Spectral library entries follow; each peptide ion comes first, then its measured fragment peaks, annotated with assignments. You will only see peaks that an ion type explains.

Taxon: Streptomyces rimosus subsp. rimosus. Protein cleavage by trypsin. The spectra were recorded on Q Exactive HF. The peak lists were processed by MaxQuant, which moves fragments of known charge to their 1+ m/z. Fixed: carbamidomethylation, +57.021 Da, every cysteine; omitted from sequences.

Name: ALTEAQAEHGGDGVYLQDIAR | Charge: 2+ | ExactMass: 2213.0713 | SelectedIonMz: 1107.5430
175.119:15 (y1)|185.129:6 (b2)|231.098:6 (internal TE)|246.157:6 (y2)|286.176:7 (b3)|302.135:7 (internal TEA)
359.241:29 (y3)|397.209:9 (b4-18)|415.220:8 (b4)|468.246:9 (b5-18)|474.269:9 (y4)|486.258:10 (b5)
602.327:11 (y5)|614.316:7 (b6)|685.354:10 (b7)|715.414:14 (y6)|814.397:8 (b8)|878.475:21 (y7)
923.461:9 (a9)|951.454:21 (b9)|1008.474:9 (b10)|1034.565:58 (y9)|1149.591:8 (y10)|1180.526:21 (b12)
1206.614:24 (y11)|1263.636:88 (y12)|1336.615:12 (b14)|1400.694:100 (y13)|1499.686:8 (b15)|1511.727:7 (y14-18)
1529.738:44 (y14)|1600.773:56 (y15)|1710.813:17 (y16-18)|1728.833:22 (y16)|1799.871:37 (y17)|1855.852:11 (b18)
1928.910:12 (y18)|2029.962:26 (y19)
//
Reliability: 99%